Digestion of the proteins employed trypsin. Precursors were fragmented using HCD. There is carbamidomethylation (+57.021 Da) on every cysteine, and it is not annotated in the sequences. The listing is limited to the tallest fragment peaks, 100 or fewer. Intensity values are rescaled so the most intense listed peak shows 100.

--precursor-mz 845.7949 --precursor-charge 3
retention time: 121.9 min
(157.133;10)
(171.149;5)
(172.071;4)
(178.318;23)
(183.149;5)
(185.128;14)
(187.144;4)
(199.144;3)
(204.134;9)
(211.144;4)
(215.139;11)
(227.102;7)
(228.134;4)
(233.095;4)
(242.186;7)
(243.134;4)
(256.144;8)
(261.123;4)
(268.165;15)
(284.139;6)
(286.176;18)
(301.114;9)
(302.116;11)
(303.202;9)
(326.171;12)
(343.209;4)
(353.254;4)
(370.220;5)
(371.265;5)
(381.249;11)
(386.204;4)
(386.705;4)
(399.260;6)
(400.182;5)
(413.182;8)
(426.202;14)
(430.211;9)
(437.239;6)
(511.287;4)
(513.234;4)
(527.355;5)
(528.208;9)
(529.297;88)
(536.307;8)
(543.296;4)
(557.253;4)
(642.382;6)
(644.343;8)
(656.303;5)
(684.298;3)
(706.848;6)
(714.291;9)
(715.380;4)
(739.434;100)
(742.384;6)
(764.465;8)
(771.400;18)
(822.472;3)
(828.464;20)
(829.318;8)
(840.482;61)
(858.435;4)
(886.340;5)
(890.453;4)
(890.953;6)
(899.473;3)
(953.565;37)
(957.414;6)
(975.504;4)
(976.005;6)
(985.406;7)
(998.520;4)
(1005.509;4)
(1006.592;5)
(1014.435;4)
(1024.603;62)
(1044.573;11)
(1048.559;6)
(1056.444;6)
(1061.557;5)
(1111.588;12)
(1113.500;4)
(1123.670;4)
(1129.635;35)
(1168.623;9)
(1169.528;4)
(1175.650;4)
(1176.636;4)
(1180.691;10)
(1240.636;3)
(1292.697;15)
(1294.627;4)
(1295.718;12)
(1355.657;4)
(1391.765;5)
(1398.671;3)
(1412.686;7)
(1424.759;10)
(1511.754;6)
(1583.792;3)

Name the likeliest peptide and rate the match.
LATLKPGM(+15.99)PWEDGVALTPLPEVGK
Confidence: high, 90%

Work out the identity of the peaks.
157.13 a2, 183.15 int. PL-CO, 185.13 b2, 187.14 int. TL-CO, 204.13 y2, 211.14 int. PL, 215.14 int. TL, 227.10 int. PE, 228.13 int. GVA, 242.19 int. LK, 256.14 y5-H2O++, 268.17 b3-H2O, 284.14 int. PW, 286.18 b3, 302.12 int. PGM(+15.99), 303.20 y3, 326.17 int. PEV, 370.22 y7++, 371.27 a4, 381.25 b4-H2O, 399.26 b4, 413.18 int. PWE, 430.21 int. KPGM(+15.99), 437.24 int. PLPE, 511.29 y5-H2O, 527.36 b5, 528.21 int. PWED, 529.30 y5, 536.31 int. PLPEV, 642.38 y6, 684.30 int. PWEDGV, 706.85 b13++, 714.29 int. PGM(+15.99)PWE, 739.43 y7, 764.47 b8-CH4SO, 822.47 y8-H2O, 828.46 b8, 840.48 y8, 890.45 b17-NH3++, 890.95 b17-NH3++ isotope, 953.57 y9, 1006.59 y10-H2O, 1024.60 y10, 1111.59 b10, 1123.67 y11, 1176.64 b11-CH4SO, 1180.69 y12, 1240.64 b11, 1295.72 y13, 1355.66 b12, 1412.69 b13, 1424.76 y14, 1511.75 b14

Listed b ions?
b2, b3, b4, b5, b8, b10, b11, b12, b13 and b14.

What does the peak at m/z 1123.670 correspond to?
The annotation at m/z 1123.670 is y11, which stands for the last 11 residues (VALTPLPEVGK), charge 1+.